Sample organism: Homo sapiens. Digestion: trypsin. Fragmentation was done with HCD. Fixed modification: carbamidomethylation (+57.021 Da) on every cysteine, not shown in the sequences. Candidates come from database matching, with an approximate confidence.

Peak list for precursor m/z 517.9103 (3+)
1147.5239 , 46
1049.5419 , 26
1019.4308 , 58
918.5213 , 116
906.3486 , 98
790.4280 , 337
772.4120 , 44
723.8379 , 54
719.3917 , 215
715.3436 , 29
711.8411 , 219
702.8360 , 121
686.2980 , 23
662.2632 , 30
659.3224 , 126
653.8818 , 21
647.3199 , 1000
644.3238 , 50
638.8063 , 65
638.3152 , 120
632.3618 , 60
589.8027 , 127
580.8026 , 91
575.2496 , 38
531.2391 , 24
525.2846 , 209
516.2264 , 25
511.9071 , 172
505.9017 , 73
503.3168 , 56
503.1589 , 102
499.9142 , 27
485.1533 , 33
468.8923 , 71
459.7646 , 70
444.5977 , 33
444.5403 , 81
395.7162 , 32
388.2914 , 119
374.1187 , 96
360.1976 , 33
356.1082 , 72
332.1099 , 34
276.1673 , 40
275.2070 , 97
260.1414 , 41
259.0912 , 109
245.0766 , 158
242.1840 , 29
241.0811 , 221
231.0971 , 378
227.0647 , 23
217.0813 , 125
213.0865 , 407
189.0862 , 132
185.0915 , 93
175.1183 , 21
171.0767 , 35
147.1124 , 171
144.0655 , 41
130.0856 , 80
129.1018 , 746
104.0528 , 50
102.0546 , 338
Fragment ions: y1 = 147.1124 | y2 = 275.2070 | y3 = 388.2914 | y4 = 503.3168 | y5 = 632.3618 | y6 = 719.3917 | y6++ = 360.1976 | y7 = 790.4280 | y7++ = 395.7162 | y8 = 918.5213 | y8++ = 459.7646 | y9++ = 525.2846 | y10++ = 589.8027 | y11++ = 647.3199 | y12++ = 711.8411 | b2 = 259.0912 | b3 = 374.1187 | b4 = 503.1589 | y1-H2O = 129.1018 | y1-NH3 = 130.0856 | y7-H2O = 772.4120 | y10-H2O++ = 580.8026 | y11-H2O++ = 638.3152 | y11-NH3++ = 638.8063 | y12-H2O++ = 702.8360 | b2-H2O = 241.0811 | b3-H2O = 356.1082 | b4-H2O = 485.1533 | a1 = 102.0546 | a2 = 231.0971 | precursor-H2O+++ = 511.9071 | internal SE-CO = 189.0862 | internal SE = 217.0813 | internal ED-H2O = 227.0647 | internal LK = 242.1840 | internal ED = 245.0766 | internal MK = 260.1414 | internal SED = 332.1099 | imm. M = 104.0528
Candidate: (ac)-SEDEMKASEDLKK
Conf.: 0.99
Runners-up: -
Mods: acetylation on the N-terminus; Molecular formula: C63H106N16O27S; Precursor error: -2.8 ppm; Explained intensity: 80%; Backbone bonds with an ion: 12 of 12; Order taken from the database: none